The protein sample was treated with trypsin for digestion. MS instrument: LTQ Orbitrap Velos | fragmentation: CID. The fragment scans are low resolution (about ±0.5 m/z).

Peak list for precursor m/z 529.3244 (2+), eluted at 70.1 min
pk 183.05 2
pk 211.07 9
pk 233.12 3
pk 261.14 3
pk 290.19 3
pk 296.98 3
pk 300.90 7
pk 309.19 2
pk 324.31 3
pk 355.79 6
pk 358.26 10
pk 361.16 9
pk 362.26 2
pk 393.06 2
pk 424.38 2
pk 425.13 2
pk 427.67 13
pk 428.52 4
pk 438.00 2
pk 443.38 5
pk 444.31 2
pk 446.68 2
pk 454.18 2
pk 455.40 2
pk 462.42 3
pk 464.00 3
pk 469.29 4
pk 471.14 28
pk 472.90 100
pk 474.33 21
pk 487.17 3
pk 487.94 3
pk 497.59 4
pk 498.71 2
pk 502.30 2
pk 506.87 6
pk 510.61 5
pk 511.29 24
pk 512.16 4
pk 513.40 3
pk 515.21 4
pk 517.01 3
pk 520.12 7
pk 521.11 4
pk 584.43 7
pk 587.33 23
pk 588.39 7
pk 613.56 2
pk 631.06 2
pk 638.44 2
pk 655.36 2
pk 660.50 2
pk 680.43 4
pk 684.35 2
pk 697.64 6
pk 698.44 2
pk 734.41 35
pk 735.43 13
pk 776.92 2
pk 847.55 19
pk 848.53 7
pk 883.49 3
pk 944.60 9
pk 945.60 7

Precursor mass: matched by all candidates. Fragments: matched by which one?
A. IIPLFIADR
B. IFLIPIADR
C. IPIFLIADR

Candidate C, IPIFLIADR.

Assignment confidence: 99%
Interpreted peaks:
m/z 211.07: b2
m/z 290.19: y2
m/z 324.31: b3
m/z 361.16: y3
m/z 362.26: y3 iso1
m/z 472.90: y8++
m/z 474.33: y4
m/z 584.43: b5
m/z 587.33: y5
m/z 588.39: y5 iso1
m/z 734.41: y6
m/z 735.43: y6 iso1
m/z 847.55: y7
m/z 848.53: y7 iso1
m/z 883.49: b8
m/z 944.60: y8
m/z 945.60: y8 iso1